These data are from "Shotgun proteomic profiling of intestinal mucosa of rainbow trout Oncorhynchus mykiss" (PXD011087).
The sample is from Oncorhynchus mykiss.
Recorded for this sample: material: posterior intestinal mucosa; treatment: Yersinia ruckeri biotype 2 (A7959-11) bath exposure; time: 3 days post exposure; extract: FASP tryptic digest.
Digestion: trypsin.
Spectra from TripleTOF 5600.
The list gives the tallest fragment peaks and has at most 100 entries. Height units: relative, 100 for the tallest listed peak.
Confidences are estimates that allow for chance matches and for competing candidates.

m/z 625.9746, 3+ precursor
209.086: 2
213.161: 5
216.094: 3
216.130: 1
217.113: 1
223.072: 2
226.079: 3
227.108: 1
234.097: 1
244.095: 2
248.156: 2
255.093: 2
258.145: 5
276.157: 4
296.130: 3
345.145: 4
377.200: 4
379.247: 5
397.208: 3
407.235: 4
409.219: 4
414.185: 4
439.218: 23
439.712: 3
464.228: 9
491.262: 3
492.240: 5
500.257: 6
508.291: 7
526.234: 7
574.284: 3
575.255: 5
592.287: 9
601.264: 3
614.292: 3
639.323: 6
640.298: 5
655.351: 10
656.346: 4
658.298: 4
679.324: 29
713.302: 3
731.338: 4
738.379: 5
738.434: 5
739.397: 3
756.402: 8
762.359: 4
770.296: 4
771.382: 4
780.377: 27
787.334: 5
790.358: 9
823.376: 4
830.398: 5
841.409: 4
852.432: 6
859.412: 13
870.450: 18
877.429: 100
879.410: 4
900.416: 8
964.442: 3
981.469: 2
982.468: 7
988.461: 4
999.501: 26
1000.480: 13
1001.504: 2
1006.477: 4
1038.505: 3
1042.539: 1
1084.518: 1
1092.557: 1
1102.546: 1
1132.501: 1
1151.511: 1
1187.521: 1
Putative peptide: VLGHTFTNEPTSQSTEK - 99%
Elemental formula: C80H126N22O30
Calculated mass: 1874.9010 Da
Error: +0.5 ppm
Matched intensity: 68%
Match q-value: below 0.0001
Peak identities: 877.429 [y8], 679.324 [y6], 780.377 [y7], 999.501 [b9], 439.218 [y8^2], 870.450 [b8], 859.412 [y8-18], 655.351 [b6], 592.287 [y5], 464.228 [y4], 756.402 [b7], 508.291 [b5], 982.468 [b9-17], 500.257 [b9^2], 852.432 [b8-18], 213.161 [b2], 379.247 [a4], 738.379 [b7-18], 258.145 [y2-18], 276.157 [y2], 988.461 [y9-18], 377.200 [y3], 409.219 [int LGHT], 762.359 [y7-18], 823.376 [y15-18^2], 1006.477 [y9], 407.235 [b4], 574.284 [y5-18], 244.095 [int NE], 981.469 [b9-18]